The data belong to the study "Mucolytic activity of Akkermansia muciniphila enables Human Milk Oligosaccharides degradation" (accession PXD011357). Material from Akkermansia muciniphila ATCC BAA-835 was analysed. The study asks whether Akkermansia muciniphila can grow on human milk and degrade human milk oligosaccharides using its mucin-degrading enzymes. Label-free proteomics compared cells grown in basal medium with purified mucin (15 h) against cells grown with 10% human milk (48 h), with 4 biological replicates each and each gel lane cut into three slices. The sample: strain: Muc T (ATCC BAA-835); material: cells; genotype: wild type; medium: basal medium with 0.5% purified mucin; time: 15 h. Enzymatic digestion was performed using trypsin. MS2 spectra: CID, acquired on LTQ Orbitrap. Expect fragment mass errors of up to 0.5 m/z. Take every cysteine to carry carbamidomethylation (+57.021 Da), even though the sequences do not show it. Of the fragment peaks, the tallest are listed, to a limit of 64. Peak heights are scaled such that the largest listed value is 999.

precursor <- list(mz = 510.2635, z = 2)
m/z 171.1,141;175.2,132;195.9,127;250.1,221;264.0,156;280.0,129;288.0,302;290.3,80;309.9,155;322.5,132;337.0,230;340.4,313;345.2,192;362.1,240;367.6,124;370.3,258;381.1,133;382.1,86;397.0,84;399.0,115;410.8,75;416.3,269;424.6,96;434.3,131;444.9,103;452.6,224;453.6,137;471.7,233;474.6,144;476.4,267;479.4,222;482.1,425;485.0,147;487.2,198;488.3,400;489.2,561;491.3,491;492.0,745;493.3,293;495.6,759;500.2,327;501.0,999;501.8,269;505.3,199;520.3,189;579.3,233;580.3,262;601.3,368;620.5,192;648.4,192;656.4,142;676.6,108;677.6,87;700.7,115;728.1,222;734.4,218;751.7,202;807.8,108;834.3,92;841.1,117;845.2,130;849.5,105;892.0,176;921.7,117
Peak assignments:
- y1+, 175.2
- y2+, 288.0
- y4+, 520.3
- y6+, 734.4
- y6++, 367.6
- y7+, 849.5
- b2+, 171.1
- b5+, 500.2
- b6+, 601.3
- b8+, 845.2
- b5-H2O+, 482.1
- p-H2O++, 501.0
Sequence: VADDVTMIR
How sure: high
Modified residues: none
Theoretical neutral mass: 1018.5117 Da
Error: +0.7 ppm
Bonds covered: 6 of 8
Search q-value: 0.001
Protein: Outer membrane protein assembly factor BamA (Amuc_1053, B2UQZ4)
Protein positions: 346-354
Taxon: Akkermansia muciniphila
Observed mass: 1018.512 Da
Order taken from the database: V1-A2, D4-V5